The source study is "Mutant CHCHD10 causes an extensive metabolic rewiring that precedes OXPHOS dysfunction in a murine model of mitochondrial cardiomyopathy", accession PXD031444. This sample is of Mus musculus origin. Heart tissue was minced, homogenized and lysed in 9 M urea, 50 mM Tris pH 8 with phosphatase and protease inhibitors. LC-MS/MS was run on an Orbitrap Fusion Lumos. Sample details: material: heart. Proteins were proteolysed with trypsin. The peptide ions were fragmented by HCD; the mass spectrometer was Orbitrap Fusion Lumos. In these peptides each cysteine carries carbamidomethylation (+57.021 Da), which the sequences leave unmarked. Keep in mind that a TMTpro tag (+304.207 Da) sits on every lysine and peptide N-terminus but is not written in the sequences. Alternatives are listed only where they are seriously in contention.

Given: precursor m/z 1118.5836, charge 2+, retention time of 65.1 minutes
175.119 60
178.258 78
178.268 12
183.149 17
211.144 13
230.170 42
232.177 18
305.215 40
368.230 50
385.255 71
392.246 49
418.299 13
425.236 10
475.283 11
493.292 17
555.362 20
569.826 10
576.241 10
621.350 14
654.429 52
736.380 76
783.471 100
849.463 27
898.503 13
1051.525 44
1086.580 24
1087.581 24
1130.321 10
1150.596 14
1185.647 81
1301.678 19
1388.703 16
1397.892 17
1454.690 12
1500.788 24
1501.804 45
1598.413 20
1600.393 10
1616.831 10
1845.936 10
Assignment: STQDLSDVSTDEVGIPLR (prob. 99%)
Modifications: only the fixed ones
Elemental formula: C88[13C]7H159N23[15N]2O36
Precursor mass error: -1.3 ppm
Bond coverage: 13 of 17
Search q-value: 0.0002
Precursor neutral mass: 2235.153 Da
Peaks accounted for:
y1 175.12
internal IP-CO 183.15
internal IP 211.14
cleaved tag 305.22
y3-NH3 368.23
y3 385.26
b1 392.25
b2-H2O 475.28
b2 493.29
y5 555.36
b3 621.35
y6 654.43
b4 736.38
y7 783.47
b5 849.46
y8 898.50
b7 1051.53
y10 1086.58
y10+i 1087.58
b8 1150.60
y11 1185.65
y14 1500.79